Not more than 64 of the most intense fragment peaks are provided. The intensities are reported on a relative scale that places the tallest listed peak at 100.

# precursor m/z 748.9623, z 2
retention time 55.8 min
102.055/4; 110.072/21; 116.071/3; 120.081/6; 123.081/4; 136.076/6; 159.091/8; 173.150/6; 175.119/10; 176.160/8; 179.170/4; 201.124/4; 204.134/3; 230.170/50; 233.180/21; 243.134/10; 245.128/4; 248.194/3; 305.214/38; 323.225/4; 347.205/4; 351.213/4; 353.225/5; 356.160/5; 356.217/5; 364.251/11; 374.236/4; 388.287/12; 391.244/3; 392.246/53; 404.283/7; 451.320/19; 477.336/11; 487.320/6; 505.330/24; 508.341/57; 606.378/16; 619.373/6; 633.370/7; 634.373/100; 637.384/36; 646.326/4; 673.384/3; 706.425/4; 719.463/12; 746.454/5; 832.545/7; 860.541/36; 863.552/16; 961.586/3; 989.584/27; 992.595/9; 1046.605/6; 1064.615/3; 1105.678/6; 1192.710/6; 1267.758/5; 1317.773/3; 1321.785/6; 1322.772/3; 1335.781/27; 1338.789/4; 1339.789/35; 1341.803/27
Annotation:
mz,ion
451.320,y1 +K[+304.2071]
508.341,y2 +G
637.384,y3 +E
863.552,y5 +LL
992.595,y6 +E
1105.678,y7 +L
392.246,b1 +[+304.2071]-S
505.330,b2 +L
634.373,b3 +E
860.541,b5 +LL
989.584,b6 +E
1046.605,b7 +G
619.373,y3-H2O
487.320,b2-H2O
364.251,a1
477.336,a2
606.378,a3
832.545,a5
961.586,a6
243.134,internal-LE
356.217,internal-LEL
102.055,E immonium
305.214,tag ion
Potential peptides:
* [+304.2071]-SLELLEGK[+304.2071] (almost certain, 99%)
Mods: a TMTpro tag on the N-terminus and a TMTpro tag on K8 | Monoisotopic mass: 1495.9107 Da | Precursor error: -0.4 ppm | Share of listed intensity explained: 58% | Bonds covered: 6 of 7 | Precursor neutral mass: 1495.910 Da | Specificity: one end was not made by the enzyme

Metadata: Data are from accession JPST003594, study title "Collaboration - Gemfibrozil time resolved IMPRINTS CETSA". The biological source of the sample is Homo sapiens. Conditions of this sample: strain: PC3; fraction: 12. The peptides result from digestion with trypsin. Acquisition: HCD on Q Exactive.